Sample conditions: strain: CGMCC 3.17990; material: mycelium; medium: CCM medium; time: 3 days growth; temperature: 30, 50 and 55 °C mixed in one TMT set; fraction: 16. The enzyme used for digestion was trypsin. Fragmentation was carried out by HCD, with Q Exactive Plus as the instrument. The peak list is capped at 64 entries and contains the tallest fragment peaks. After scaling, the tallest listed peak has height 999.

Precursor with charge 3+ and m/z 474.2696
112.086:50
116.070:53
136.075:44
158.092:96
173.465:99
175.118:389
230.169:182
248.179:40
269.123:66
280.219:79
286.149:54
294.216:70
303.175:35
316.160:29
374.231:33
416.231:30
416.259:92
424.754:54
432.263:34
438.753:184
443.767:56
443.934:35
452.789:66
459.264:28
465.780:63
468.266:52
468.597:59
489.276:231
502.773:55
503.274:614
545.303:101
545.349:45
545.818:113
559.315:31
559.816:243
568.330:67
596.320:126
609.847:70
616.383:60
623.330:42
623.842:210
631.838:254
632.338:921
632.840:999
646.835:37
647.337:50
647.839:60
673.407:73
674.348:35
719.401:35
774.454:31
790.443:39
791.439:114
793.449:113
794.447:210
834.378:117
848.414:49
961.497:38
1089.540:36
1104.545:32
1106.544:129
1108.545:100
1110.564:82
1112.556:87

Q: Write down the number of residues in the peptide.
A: 7 residues in total.

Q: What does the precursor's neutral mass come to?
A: Mass (neutral) 1419.787 Da, computed as (m/z − 1.00728) × 3.

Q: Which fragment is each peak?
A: 175.118 is y1+ +R, 303.175 is y2+ +Q, 416.259 is y3+ +L, 545.303 is y4+ +E, 674.348 is y5+ +E, 834.378 is y6+ +C(cam), 294.216 is b1++ +(tmt)-K(tmt), 374.231 is b2++ +C(cam), 438.753 is b3++ +E, 503.274 is b4++ +E, 559.816 is b5++ +L, 623.842 is b6++ +Q, 158.092 is y1-NH3+, 286.149 is y2-NH3+, 468.266 is parent-H2O+++, 468.597 is parent-NH3+++, 112.086 is immonium R-NH3, 230.169 is cleaved tag

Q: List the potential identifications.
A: (tmt)-K(tmt)C(cam)EELQR 0.99

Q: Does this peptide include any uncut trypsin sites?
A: The peptide has 1, after K1.

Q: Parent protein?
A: 60S ribosomal protein L36 (CTHT_0054170, G0SBN1, Chaetomium thermophilum), residues 95 to 101.

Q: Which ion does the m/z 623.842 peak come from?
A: It is b6++ at m/z 623.842: the first 6 residues (KCEELQ), charge 2+.

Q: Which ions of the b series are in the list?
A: b1, b2, b3, b4, b5 and b6.